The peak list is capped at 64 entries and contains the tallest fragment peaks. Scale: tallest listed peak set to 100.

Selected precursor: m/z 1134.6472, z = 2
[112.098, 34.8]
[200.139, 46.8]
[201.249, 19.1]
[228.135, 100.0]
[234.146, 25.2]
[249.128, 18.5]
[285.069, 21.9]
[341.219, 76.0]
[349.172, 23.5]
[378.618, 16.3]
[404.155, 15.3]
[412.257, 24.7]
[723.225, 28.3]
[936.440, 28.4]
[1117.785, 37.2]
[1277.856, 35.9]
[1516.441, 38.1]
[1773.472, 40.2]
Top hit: NLLAIAGTESGNGVIALVLIDSK (prob. 60%)
Measured neutral mass: 2267.280 Da
Peak assignments:
a2: 200.139
b2: 228.135
y2: 234.146
b3: 341.219
y3: 349.172
b4: 412.257

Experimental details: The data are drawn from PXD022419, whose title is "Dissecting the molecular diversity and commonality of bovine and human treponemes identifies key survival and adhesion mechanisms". Sample conditions: organism: Treponema pedis; material: cell pellet. The digestion used trypsin. Note that the instrument was Q Exactive.